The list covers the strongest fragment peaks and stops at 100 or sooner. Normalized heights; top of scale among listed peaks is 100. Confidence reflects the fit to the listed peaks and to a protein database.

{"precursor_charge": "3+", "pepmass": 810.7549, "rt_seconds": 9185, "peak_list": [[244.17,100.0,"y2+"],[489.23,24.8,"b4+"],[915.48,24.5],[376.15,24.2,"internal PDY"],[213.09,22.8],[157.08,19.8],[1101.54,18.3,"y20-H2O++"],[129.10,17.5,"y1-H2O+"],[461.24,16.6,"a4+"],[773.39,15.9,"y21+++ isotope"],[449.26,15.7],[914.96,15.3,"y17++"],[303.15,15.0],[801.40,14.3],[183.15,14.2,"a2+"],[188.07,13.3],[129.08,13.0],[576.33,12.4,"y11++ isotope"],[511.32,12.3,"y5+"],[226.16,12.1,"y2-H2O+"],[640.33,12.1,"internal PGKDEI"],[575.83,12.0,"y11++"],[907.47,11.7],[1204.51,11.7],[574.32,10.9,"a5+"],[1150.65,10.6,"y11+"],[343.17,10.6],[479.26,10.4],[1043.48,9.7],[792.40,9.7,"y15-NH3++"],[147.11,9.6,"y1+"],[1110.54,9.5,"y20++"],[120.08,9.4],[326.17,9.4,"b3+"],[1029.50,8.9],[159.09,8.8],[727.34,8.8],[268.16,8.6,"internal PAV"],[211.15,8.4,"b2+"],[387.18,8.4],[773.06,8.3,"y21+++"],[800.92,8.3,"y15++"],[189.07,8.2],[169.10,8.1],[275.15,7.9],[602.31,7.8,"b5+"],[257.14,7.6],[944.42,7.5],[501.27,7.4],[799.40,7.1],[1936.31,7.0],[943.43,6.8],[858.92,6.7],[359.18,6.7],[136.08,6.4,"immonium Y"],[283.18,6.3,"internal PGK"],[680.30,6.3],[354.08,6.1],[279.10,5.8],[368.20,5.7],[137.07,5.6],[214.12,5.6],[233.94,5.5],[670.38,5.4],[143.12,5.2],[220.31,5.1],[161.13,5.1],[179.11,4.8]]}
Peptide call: LPDYILDYEGTPGKDEIPAVPK [90%]
Formula: C112H172N24O36
Backbone bonds with an ion: 10 of 21
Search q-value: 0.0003
From protein: Diacylglycerol kinase (LOC112280205, A0A2K1KTW9)
Protein's organism: Physcomitrium patens
Stretches of unproven order: L6-D7, Y8-T11, P12-I17, P18-V20

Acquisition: This sample is of Physcomitrium patens origin. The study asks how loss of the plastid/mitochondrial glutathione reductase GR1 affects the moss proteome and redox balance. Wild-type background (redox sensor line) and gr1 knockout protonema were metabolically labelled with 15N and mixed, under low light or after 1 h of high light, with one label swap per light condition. 15N metabolic labelling of protonema, mill homogenisation, SDS extraction, FASP tryptic digestion; nanoLC C18 50 cm gradient on Q Exactive Plus, positive mode, top-12 HCD data-dependent acquisition. The peptides result from digestion with trypsin. These are HCD spectra.